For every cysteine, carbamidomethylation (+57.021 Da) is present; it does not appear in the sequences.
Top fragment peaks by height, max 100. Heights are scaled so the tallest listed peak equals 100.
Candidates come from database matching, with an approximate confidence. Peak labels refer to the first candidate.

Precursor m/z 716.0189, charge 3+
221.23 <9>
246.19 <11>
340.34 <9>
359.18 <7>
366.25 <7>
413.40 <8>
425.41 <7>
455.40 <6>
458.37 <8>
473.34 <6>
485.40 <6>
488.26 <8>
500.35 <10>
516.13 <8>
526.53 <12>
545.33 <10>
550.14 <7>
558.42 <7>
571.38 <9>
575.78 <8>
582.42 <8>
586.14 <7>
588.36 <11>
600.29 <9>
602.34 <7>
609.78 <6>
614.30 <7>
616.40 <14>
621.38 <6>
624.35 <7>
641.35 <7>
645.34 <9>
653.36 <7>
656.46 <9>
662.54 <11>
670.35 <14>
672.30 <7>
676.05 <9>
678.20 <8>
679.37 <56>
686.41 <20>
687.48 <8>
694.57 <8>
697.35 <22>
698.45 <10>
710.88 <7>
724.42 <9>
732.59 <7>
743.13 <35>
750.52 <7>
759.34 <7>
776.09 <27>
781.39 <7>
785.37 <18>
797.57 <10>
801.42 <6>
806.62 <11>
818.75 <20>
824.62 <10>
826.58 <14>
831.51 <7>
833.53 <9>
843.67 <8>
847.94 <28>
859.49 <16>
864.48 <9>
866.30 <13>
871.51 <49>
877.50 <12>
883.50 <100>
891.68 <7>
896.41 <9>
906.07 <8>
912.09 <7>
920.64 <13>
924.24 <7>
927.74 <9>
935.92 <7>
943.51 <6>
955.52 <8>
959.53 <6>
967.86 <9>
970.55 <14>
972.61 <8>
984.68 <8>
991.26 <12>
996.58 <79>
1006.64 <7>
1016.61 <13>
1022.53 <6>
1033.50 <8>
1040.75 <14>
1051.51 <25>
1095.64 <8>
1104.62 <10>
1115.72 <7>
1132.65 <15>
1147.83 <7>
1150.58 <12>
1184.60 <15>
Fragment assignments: y5++ = 340.34, b3 = 366.25, b9++ = 526.53, b10++ = 575.78, y4 = 582.42, y11++ = 662.54, y5 = 679.37, b6 = 724.42, y13++ = 785.37, y6 = 826.58, y7 = 883.50, y16++ = 972.61, y8 = 996.58, b9-H2O = 1033.50, b9 = 1051.51, y9 = 1095.64, b10 = 1150.58
Likeliest peptide: SDYPNM[Oxidation]VNNVLGFPFLFR, probability 0.95
PTMs: oxidation on M6; Calculated monoisotopic mass: 2145.0353 Da; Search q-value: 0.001; Precursor neutral mass: 2145.035 Da

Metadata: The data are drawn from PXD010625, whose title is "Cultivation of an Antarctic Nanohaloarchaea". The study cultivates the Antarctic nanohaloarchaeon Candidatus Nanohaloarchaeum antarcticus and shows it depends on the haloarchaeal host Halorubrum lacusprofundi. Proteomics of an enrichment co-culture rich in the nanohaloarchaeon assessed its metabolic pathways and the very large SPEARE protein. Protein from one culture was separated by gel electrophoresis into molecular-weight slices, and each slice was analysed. The proteins were cleaved with trypsin. Mass spectrometer used: Orbitrap Fusion Lumos. Expect fragment mass errors of up to 0.5 m/z.